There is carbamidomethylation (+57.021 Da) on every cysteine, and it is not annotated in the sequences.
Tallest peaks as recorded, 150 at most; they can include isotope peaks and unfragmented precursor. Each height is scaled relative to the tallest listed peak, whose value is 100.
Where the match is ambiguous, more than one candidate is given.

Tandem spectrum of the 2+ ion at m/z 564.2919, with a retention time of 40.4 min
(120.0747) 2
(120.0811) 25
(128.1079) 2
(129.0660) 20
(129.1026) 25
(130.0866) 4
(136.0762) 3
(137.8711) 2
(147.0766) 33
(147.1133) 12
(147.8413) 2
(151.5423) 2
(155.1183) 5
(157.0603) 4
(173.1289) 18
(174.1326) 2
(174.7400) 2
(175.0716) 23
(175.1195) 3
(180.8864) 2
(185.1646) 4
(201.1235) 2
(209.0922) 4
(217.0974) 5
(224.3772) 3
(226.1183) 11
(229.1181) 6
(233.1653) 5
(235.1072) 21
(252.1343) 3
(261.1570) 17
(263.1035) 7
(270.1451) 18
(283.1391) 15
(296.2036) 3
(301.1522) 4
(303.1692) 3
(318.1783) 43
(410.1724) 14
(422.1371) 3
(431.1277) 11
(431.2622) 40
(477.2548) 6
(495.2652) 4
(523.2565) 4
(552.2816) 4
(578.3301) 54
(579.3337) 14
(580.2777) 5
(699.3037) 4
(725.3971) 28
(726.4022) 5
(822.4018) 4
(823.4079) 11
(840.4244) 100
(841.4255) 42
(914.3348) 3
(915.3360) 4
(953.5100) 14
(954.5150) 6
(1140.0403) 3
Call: SSLN(deam)FFLGNK, 0.99
Modified residues: deamidation on N4
Chemical formula: C52H78N12O16
Monoisotopic mass: 1126.5659 Da
Precursor error: +3.0 ppm
Share of listed intensity explained: 81%
Bonds covered: 8 of 9
From protein: 1-acylglycerol-3-phosphate O-acyltransferase PNPLA3 (PNPLA3, Q9NST1)
Residues: 452-461
Taxon: Homo sapiens
Residues whose order the peaks leave open: none
What each peak is:
m/z 120.08: imm(F)
m/z 129.10: y1-18
m/z 130.09: y1-17
m/z 147.08: a2
m/z 147.11: y1
m/z 157.06: b2-18
m/z 173.13: int SL-28
m/z 174.13: int SL-28 iso1
m/z 175.07: b2
m/z 201.12: int SL
m/z 229.12: int LN(deam)
m/z 235.11: int N(deam)F-28
m/z 261.16: y2
m/z 263.10: int N(deam)F
m/z 270.15: b3-18
m/z 301.15: y3-17
m/z 318.18: y3
m/z 410.17: int N(deam)FF
m/z 431.26: y4
m/z 477.25: y8^2
m/z 523.26: int LN(deam)FF
m/z 578.33: y5
m/z 579.33: y5 iso1
m/z 725.40: y6
m/z 726.40: y6 iso1
m/z 823.41: y7-17
m/z 840.42: y7
m/z 841.43: y7 iso1
m/z 953.51: y8
m/z 954.52: y8 iso1

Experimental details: Sample source (organism): Homo sapiens. The enzyme used for digestion was trypsin. Note that fragmentation was by HCD.